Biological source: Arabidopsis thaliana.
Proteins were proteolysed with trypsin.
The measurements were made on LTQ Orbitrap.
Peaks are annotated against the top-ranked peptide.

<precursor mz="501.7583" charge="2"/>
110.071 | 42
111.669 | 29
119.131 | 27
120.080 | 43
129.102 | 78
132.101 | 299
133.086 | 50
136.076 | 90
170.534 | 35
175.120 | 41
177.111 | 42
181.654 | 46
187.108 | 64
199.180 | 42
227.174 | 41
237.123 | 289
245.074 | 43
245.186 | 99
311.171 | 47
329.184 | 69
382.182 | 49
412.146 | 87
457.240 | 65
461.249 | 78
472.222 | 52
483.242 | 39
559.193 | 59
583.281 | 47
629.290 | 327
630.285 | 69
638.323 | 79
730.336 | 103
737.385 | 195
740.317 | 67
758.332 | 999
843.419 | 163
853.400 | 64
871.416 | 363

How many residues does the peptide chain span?
The peptide has 10 residues.

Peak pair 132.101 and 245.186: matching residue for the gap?
Gap of 113.085 observed, consistent with residue mass 113.084 for leucine or isoleucine (L/I).

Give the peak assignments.
y1 (132.101), y2-H2O (227.174), y2 (245.186), b3-H2O (311.171), b3 (329.184), b5 (457.240), b7 (629.290), a8 (730.336), b8-H2O (740.317), b8 (758.332), a9 (843.419), b9-H2O (853.400), b9 (871.416)

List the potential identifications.
KAEAGGDELL (0.99)

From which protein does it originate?
Small ribosomal subunit protein uS17c (RPS17, P16180), residues 130 to 139 (other genes whose proteins hold it: 1).

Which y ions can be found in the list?
y1 and y2.

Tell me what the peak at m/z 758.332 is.
The ion b8 accounts for m/z 758.332: the first 8 residues (KAEAGGDE), charge 1+.